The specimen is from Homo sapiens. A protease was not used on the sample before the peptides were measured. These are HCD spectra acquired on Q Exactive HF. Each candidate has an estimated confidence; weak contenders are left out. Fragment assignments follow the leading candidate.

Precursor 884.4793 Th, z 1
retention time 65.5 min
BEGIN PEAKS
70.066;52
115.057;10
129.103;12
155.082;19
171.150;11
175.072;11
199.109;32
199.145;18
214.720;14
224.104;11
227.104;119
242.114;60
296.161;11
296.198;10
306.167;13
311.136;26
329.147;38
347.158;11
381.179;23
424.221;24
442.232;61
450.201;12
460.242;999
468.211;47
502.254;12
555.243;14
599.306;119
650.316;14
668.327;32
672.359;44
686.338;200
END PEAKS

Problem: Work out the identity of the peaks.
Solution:
m/z 306.167: y3
m/z 460.242: y5
m/z 686.338: y7
m/z 199.145: b2
m/z 296.198: b3
m/z 442.232: y5-H2O
m/z 668.327: y7-H2O
m/z 171.150: a2
m/z 155.082: int PG
m/z 175.072: int SS
m/z 199.109: int PE-CO
m/z 224.104: int PGS-H2O
m/z 227.104: int PE
m/z 242.114: int PGS
m/z 329.147: int PGSS
m/z 381.179: int PEPG
m/z 468.211: int PEPGS
m/z 555.243: int PEPGSS
m/z 70.066: P immonium

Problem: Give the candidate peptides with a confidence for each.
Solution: VVPEPGSSL
Assignment confidence: 98%